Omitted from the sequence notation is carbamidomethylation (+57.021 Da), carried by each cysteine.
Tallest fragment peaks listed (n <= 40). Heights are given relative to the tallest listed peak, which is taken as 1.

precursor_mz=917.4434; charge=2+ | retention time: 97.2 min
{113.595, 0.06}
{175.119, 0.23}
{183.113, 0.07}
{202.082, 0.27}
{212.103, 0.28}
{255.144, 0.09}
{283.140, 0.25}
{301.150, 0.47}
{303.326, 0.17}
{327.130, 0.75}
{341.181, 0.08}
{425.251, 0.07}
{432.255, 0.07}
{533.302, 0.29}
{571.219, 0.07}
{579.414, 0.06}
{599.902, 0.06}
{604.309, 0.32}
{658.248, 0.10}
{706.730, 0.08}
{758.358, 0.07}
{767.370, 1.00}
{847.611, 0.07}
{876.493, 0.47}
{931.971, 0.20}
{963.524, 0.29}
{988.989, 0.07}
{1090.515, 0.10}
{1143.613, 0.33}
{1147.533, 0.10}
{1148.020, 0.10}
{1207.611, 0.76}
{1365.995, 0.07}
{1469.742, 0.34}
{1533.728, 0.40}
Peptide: NSVPNDPM[+15.9949]SPFVTSGIR
Assignment confidence: 0.99
Lower-ranked matches: none
PTMs: oxidation on M8
Monoisotopic mass: 1832.8727 Da
Intensity explained: 82%
Bond coverage: 8 of 16
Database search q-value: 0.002
Annotated peaks:
mz,ion
175.119,y1
202.082,b2
212.103,PN internal
283.140,b3-H2O
301.150,b3
327.130,PND internal
432.255,y4
533.302,y5
571.219,PNDPM[+15.9949] internal
604.309,y11++
658.248,PNDPM[+15.9949]S internal
758.358,y14-H2O++
767.370,y14++
876.493,y8
963.524,y9
1143.613,y11-CH4SO
1207.611,y11
1469.742,y14-CH4SO
1533.728,y14

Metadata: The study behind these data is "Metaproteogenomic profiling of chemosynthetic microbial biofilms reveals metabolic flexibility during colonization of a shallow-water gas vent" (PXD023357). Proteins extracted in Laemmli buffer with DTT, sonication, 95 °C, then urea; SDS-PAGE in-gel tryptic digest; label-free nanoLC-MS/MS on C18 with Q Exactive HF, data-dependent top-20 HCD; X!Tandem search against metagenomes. The sample: organism: microbial mat metagenome (Epsilon- and Gammaproteobacteria); material: filamentous microbial biofilm; setting: shallow-water marine gas vent, about 3 m depth; extract: total protein, Laemmli buffer and urea, in-gel trypsin digest; method: label-free nanoLC-MS/MS, C18, Q Exactive HF, data-dependent acquisition. Proteins were cut into peptides with trypsin.